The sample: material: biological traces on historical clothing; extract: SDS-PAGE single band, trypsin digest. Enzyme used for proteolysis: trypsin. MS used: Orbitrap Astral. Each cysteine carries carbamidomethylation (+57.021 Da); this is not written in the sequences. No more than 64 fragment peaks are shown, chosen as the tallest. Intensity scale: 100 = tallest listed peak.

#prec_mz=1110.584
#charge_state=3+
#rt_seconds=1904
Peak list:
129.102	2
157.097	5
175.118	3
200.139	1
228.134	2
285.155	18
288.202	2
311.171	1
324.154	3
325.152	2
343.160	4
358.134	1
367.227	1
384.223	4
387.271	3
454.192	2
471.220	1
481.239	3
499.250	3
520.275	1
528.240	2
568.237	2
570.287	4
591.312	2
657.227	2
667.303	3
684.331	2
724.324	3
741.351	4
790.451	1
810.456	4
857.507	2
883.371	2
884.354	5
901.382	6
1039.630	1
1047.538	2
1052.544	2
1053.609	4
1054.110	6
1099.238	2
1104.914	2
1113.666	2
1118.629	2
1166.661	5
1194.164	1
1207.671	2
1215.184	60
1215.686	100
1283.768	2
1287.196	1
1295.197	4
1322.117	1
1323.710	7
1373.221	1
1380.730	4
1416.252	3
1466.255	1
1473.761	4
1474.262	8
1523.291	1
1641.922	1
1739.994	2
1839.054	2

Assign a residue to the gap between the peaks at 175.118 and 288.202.
For a gap of 113.084, the match is leucine or isoleucine (L/I), with residue mass 113.084.

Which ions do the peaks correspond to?
m/z 175.118: y1
m/z 288.202: y2
m/z 387.271: y3
m/z 857.507: y7
m/z 1113.666: y9
m/z 1053.609: y19^2
m/z 1166.661: y21^2
m/z 1215.184: y22^2
m/z 1295.197: y23^2
m/z 1323.710: y24^2
m/z 1380.730: y25^2
m/z 1416.252: y26^2
m/z 1473.761: y27^2
m/z 1523.291: y28^2
m/z 157.097: b2
m/z 285.155: b3
m/z 384.223: b4
m/z 499.250: b5
m/z 570.287: b6
m/z 684.331: b7
m/z 741.351: b8
m/z 901.382: b9
m/z 481.239: b5-H2O
m/z 667.303: b7-NH3
m/z 724.324: b8-NH3
m/z 883.371: b9-H2O
m/z 884.354: b9-NH3
m/z 129.102: a2
m/z 1104.914: p-NH3^3
m/z 200.139: VQ-CO internal
m/z 228.134: VQ internal
m/z 324.154: PPE internal
m/z 343.160: QVD internal
m/z 358.134: DANG internal
m/z 1054.110: y19^2 13C
m/z 1215.686: y22^2 13C
m/z 1474.262: y27^2 13C

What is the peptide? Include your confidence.
GVQVDANGCPPEPAAVVEEVVVQKEEVIVIR (confidence 0.99)

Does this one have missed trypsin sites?
Number missed: 1, directly after K24.

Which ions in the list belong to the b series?
b2, b3, b4, b5, b6, b7, b8 and b9.

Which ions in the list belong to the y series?
y1, y2, y3, y7, y9, y19, y21, y22, y23, y24, y25, y26, y27 and y28.

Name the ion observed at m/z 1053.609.
m/z 1053.609 is assigned as y19^2, that is, the last 19 residues (PAAVVEEVVVQKEEVIVIR), charge 2+.